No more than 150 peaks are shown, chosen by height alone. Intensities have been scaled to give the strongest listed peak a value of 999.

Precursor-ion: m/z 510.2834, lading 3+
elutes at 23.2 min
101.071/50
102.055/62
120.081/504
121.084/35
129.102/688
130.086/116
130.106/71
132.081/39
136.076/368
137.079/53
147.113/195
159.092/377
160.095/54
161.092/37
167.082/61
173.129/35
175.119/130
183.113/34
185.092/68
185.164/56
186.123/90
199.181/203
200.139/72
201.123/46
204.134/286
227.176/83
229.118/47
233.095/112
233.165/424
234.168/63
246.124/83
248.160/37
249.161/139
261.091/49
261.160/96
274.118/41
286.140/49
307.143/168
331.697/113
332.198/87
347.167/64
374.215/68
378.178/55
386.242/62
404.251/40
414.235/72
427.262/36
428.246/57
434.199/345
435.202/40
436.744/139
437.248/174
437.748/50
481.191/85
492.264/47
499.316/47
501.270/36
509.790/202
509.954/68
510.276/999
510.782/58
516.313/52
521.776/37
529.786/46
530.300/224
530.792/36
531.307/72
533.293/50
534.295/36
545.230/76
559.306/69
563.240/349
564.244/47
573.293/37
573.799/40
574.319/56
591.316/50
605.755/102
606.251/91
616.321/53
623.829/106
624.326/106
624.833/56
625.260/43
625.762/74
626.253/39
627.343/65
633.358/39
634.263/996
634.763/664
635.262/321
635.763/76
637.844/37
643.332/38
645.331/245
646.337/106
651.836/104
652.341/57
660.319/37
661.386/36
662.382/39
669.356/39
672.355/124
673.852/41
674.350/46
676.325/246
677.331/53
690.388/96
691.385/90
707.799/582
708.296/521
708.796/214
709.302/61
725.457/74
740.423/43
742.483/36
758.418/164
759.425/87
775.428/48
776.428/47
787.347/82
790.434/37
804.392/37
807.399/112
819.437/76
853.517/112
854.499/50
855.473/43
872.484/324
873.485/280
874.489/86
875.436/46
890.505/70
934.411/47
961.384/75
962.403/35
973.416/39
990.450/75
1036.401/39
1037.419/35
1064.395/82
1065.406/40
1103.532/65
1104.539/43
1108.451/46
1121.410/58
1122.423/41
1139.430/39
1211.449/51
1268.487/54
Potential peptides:
* LLAKIDAQLESGDR (0.99)
Chemical formula: C65H113N19O23; Calculated monoisotopic mass: 1527.8257 Da; Error: +1.8 ppm; Explained intensity: 14%; Bond coverage: 10 of 13; Protein match: Small ribosomal subunit protein uS19 (rpsS, B2UMT6); Location: 15-28; Residues whose order the peaks leave open: D6-A7, G12-D13
Fragment ions: 101.071 is Q immonium, 102.055 is E immonium, 175.119 is y1, 199.181 is a2, 227.176 is b2, 347.167 is y3, 427.262 is b8^2, 434.199 is y4, 435.202 is y4 13C, 545.230 is y5-H2O, 563.240 is y5, 564.244 is y5 13C, 616.321 is y11^2, 651.836 is y12^2, 652.341 is y12^2 13C, 669.356 is b13-NH3^2, 676.325 is y6, 677.331 is y6 13C, 725.457 is b7, 804.392 is y7, 853.517 is b8, 973.416 is y9-NH3, 990.450 is y9, 1103.532 is y10, 1104.539 is y10 13C
Probable co-eluting peptide: YLKEGVVTSWPNKESLGK/4 at m/z 509.53, with 147.113 is y1, 204.134 is y2, 404.251 is y4, 533.293 is y5, 534.295 is b4, 591.316 is b5, 661.386 is y6, 775.428 is y7, 872.484 is y8, 890.505 is b8

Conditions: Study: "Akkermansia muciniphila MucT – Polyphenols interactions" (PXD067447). The sample comes from Akkermansia muciniphila ATCC BAA-835. Sample conditions: strain: MucT (ATCC BAA-835); material: cells; medium: basal medium; treatment: vehicle control; time: 12 h. Cleavage enzyme: trypsin. Instrument: Orbitrap Exploris 480; fragmentation: HCD.